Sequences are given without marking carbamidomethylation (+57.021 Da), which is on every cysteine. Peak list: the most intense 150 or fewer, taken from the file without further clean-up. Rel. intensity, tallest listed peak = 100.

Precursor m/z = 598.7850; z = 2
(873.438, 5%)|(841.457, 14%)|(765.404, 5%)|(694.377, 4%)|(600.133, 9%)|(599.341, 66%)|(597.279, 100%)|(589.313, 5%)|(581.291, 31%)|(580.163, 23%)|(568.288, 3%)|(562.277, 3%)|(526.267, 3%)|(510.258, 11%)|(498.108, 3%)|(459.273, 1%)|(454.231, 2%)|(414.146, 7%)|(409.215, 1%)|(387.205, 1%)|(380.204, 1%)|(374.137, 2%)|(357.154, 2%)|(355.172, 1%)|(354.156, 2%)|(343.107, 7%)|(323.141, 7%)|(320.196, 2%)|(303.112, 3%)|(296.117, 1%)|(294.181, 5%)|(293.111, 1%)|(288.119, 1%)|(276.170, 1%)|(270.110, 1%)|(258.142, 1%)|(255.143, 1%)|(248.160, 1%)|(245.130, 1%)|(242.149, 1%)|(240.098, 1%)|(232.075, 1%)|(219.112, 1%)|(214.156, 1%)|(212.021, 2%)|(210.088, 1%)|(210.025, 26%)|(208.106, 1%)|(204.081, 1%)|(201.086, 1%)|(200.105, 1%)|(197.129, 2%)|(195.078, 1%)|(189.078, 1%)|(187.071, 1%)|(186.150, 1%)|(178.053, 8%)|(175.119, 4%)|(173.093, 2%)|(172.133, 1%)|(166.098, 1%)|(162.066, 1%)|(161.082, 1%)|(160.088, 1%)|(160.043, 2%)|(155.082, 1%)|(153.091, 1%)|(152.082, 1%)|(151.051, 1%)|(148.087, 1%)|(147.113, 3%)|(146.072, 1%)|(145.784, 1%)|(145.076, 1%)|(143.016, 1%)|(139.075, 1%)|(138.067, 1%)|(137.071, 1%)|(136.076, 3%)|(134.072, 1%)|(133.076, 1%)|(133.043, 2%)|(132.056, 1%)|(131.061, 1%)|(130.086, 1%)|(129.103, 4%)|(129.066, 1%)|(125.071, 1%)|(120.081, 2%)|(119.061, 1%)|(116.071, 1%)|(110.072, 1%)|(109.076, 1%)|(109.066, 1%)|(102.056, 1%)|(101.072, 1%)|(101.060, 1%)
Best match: EACAAIATDFK, high, 99%
Modifications: only the fixed ones
Monoisotopic mass: 1195.5543 Da
Backbone bonds with an ion: 8 of 10
Protein's organism: Chlamydomonas reinhardtii
Observed mass: 1195.555 Da
Identified fragments: 581.291 is y5; 510.258 is y4; 414.146 is b4-H2O; 343.107 is b3-H2O; 765.404 is y7; 294.181 is y2; 694.377 is y6; 129.103 is y1-H2O; 303.112 is internal ACA; 147.113 is y1; 133.043 is Imm-C(cam); 120.081 is Imm-F; 173.093 is a2; 409.215 is y3; 130.086 is y1-NH3; 270.110 is internal ATD-H2O; 288.119 is internal ATD; 276.170 is y2-H2O; 102.056 is a1; 201.086 is b2

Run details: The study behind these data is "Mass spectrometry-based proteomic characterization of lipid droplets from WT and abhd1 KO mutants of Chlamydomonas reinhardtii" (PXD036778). Organism of origin: Chlamydomonas reinhardtii. Sample conditions: material: isolated lipid droplets; treatment: nitrogen starvation; genotype: abhd1-1 knockout. The protease used was trypsin. Data acquired on Q Exactive HF.